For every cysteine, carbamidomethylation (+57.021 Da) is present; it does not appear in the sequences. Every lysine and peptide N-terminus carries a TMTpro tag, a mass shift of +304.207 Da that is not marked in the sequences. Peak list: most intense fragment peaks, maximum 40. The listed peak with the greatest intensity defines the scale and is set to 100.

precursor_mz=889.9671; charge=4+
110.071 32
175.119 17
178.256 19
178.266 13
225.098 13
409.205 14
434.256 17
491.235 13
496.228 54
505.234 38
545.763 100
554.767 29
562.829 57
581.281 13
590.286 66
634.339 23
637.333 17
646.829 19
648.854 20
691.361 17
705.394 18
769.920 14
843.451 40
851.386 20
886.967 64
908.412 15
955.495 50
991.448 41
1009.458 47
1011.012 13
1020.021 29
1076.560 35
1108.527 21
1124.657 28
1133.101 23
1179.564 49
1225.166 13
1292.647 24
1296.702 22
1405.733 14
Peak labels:
y1 175.119
y7 1124.657
y7^2 562.829
y9 1296.702
y9^2 648.854
y10^2 705.394
y11^2 769.920
y12^2 843.451
y13^2 886.967
y14^2 955.495
y14^3 637.333
y15^2 1020.021
y16^2 1076.560
y17^2 1133.101
y19^2 1225.166
b1 434.256
b3 634.339
b4 691.361
b5 851.386
b6 908.412
b7 1009.458
b8 1108.527
b9 1179.564
b10 1292.647
b11 1405.733
y15-18^2 1011.012
b7-18 991.448
internal HS 225.098
H immonium 110.071
Candidate: EAEGCGTVALLLEHSFELGDGANFQKR
Probability correct: 99%
Other contenders: none
PTMs: only the fixed ones
Elemental formula: C143[13C]14H248N38[15N]4O49S
Theoretical neutral mass: 3555.8277 Da
Precursor mass error: +3.3 ppm
Explained intensity: 68%
Bonds covered: 19 of 26
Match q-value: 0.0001
Protein match: ER membrane protein complex subunit 10 (Emc10, Q3TAS6)
Protein positions: 45-71

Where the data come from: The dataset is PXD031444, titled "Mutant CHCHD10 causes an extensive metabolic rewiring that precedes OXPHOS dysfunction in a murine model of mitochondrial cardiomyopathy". The material is from Mus musculus. The sample: material: heart. The protein sample was treated with trypsin for digestion. Note that the data were acquired on Orbitrap Fusion Lumos with HCD fragmentation.